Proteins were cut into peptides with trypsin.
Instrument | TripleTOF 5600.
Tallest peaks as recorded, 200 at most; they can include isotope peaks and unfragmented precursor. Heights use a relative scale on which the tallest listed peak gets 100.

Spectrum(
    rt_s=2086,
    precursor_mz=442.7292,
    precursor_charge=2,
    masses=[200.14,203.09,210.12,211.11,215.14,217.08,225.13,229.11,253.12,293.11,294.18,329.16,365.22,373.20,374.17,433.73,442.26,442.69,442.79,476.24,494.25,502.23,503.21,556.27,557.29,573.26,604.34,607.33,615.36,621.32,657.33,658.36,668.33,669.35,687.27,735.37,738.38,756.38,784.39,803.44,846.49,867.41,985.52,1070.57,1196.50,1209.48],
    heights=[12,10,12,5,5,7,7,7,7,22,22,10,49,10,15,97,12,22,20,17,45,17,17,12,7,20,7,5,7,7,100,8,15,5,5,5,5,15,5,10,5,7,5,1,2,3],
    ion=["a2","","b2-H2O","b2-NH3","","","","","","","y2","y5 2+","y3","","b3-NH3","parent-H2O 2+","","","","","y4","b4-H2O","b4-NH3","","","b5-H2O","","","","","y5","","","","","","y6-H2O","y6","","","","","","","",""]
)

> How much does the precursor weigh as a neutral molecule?
Mass (neutral) 883.444 Da, computed as (m/z − 1.00728) × 2.

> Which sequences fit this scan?
  QVYEAFK | confident

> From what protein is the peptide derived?
Succinate--CoA ligase [GDP-forming] subunit beta, mitochondrial (SUCLG2, A0A8C7NJK7), residues 352 to 358; number of other genes with the same peptide: 5.